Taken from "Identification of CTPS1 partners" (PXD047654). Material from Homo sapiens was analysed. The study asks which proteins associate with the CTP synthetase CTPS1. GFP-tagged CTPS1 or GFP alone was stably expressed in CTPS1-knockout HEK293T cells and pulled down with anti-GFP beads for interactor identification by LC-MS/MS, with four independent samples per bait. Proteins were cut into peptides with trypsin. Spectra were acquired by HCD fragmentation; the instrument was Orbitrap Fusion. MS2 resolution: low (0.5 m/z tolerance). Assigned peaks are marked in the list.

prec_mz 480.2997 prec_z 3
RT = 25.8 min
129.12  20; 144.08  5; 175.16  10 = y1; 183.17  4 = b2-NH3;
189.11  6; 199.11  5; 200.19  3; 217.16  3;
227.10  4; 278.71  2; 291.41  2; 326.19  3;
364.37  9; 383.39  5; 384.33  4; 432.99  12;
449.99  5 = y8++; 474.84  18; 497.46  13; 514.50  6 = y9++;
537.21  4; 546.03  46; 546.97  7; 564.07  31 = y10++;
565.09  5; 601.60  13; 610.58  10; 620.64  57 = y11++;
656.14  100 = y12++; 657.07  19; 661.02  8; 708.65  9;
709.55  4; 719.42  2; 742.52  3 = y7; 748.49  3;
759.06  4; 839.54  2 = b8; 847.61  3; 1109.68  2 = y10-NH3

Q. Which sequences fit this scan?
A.
#1 KAIVERAAQLAIR (99%)

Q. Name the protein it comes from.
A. Large ribosomal subunit protein eL32 (RPL32, P62910), residues 109 to 121.

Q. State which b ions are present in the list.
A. b8.